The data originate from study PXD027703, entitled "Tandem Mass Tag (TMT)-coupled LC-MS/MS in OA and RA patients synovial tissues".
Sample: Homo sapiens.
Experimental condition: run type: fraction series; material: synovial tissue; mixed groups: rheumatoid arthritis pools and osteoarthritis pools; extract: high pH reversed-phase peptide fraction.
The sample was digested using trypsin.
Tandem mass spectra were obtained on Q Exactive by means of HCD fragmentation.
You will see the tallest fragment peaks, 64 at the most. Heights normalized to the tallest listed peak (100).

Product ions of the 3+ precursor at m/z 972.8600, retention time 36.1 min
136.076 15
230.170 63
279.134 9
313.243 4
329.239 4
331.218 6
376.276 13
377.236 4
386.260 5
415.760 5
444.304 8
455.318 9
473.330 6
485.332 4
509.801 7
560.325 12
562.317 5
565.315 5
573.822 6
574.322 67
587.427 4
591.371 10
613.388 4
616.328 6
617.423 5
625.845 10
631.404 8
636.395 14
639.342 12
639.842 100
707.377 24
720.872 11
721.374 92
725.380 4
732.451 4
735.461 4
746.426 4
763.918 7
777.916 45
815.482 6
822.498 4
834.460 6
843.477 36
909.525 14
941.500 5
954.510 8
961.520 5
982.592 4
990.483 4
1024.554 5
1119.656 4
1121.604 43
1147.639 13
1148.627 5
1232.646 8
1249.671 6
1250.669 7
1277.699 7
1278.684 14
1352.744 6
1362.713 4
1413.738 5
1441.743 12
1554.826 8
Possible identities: {"[+229.1629]-K[+229.1629]GGETSEMYLIQPDSSVK[+229.1629]PY": "99%"}
Mass error: +0.8 ppm | Intensity explained: 73% | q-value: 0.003 | Source protein: Fibrinogen beta chain (FGB, P02675) | Organism: Homo sapiens | Peptide ends: one end was not made by the enzyme | Order not shown by the fragments: G2-E4, T5-S6, P19-Y20
Ion assignments:
136.076 15 imm(Y)
230.170 63 intact tag
279.134 9 y2
313.243 4 ?
329.239 4 ?
331.218 6 ?
376.276 13 ?
377.236 4 ?
386.260 5 ?
415.760 5 b4++
444.304 8 ?
455.318 9 int(K[+229.1629]P)
473.330 6 ?
485.332 4 ?
509.801 7 b6++
560.325 12 ?
562.317 5 ?
565.315 5 b7-H2O++
573.822 6 ?
574.322 67 b7++
587.427 4 b1
591.371 10 ?
613.388 4 ?
616.328 6 y9-H2O++
617.423 5 ?
625.845 10 ?
631.404 8 ?
636.395 14 y3
639.342 12 ?
639.842 100 b8++
707.377 24 ?
720.872 11 ?
721.374 92 b9++
725.380 4 ?
732.451 4 ?
735.461 4 y4
746.426 4 ?
763.918 7 ?
777.916 45 b10++
815.482 6 ?
822.498 4 y5
834.460 6 b11++
843.477 36 int(PDSSVK[+229.1629])
909.525 14 y6
941.500 5 ?
954.510 8 ?
961.520 5 ?
982.592 4 ?
990.483 4 ?
1024.554 5 y7
1119.656 4 ?
1121.604 43 y8
1147.639 13 b7
1148.627 5 ?
1232.646 8 y9-NH3
1249.671 6 y9
1250.669 7 y9 M+1
1277.699 7 ?
1278.684 14 b8
1352.744 6 ?
1362.713 4 ?
1413.738 5 a9
1441.743 12 b9
1554.826 8 b10